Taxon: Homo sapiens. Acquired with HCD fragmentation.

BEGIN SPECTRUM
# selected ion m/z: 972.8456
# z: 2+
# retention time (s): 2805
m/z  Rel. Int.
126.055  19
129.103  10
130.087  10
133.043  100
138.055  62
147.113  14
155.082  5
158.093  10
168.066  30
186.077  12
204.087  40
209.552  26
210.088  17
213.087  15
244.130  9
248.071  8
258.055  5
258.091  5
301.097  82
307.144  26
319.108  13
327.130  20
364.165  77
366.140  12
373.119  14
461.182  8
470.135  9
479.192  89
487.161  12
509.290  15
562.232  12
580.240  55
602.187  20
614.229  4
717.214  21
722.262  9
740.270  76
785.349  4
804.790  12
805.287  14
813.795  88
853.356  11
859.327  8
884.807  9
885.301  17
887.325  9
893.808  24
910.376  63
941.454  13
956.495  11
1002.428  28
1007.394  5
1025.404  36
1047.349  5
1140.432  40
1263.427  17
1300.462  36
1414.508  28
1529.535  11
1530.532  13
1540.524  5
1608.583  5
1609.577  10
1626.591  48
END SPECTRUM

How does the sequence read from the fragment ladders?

For the precursor at m/z 972.8456 in charge state 2+, the neutral mass is 1943.677 Da.

y series, read from the C-terminus, starting from water plus a proton (19.018):
y1 147.113: +128.095 = K
y2 307.144: +160.031 = C(+57.02)
y3 364.165: +57.021 = G
y4 479.192: +115.027 = maybe D
y5 580.240: +101.048 = T
y6 740.270: +160.030 = C(+57.02)
y7 853.356: +113.086 = L/I
y8 910.376: +57.020 = G
y9 1025.404: +115.028 = D
y10 1140.432: +115.028 = D
y11 1300.462: +160.030 = C(+57.02)
y12 1414.508: +114.046 = N
y13 1529.535: +115.027 = D
y14 1626.591: +97.056 = P
Delta (MH+ - last y): 318.09 = a gap, left open

So far the sequence reads [318.09 Da]PDNC(+57.02)DDGLC(+57.02)T[115.027 Da]GC(+57.02)K, with masses in place of the unread parts. Any L could be I.

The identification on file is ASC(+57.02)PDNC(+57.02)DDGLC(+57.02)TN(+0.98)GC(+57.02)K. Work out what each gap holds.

318.09 Da is ASC(+57.02), whose residues add up to 318.100.
115.027 Da is N(+0.98), whose residues add up to 115.027.
Calculated mass 1943.675 Da; observed 1943.677 Da.

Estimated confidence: near certain
Explained peaks: 133.04 C(cam) immonium | 479.19 y4 | 813.80 y14²⁺ | 301.10 b3-H2O | 364.17 y3 | 740.27 y6 | 910.38 y8 | 580.24 y5 | 1626.59 y14 | 1140.43 y10 | 1300.46 y11 | 1025.40 y9 | 1414.51 y12 | 307.14 y2 | 893.81 y15²⁺ | 717.21 internal PDNC(+57.02)DD | 602.19 internal PDNC(+57.02)D | 327.13 internal PDN | 885.30 y15-NH3²⁺ | 213.09 internal PD | 373.12 internal C(+57.02)PD | 147.11 y1 | 805.29 y14-NH3²⁺ | 1530.53 y13 M+1 | 319.11 b3 | 487.16 internal C(+57.02)PDN | 804.79 y14-H2O²⁺ | 562.23 y5-H2O | 1529.54 y13 | 853.36 y7 | 130.09 y1-NH3 | 129.10 y1-H2O | 884.81 y15-H2O²⁺ | 722.26 y6-H2O | 248.07 internal SC(+57.02) | 461.18 y4-H2O | 258.09 internal C(+57.02)P | 1608.58 y14-H2O | 1007.39 y9-H2O